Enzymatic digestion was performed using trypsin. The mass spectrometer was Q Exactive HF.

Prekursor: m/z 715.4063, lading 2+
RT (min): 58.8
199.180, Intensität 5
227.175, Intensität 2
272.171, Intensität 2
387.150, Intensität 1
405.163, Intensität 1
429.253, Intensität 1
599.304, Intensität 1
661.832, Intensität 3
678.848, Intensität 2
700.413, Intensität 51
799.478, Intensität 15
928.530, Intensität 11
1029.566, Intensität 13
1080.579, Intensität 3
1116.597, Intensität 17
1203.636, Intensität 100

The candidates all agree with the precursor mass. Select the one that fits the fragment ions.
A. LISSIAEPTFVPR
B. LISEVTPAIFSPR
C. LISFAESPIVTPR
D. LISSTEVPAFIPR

D = LISSTEVPAFIPR. The matched b and y ions number 5 for A, 4 for B, 4 for C and 8 for D.

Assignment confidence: 0.99
Labelled peaks: 1203.64 [y11], 700.41 [y6], 1116.60 [y10], 799.48 [y7], 1029.57 [y9], 928.53 [y8], 199.18 [a2], 227.18 [b2], 272.17 [y2], 405.16 [internal SSTE]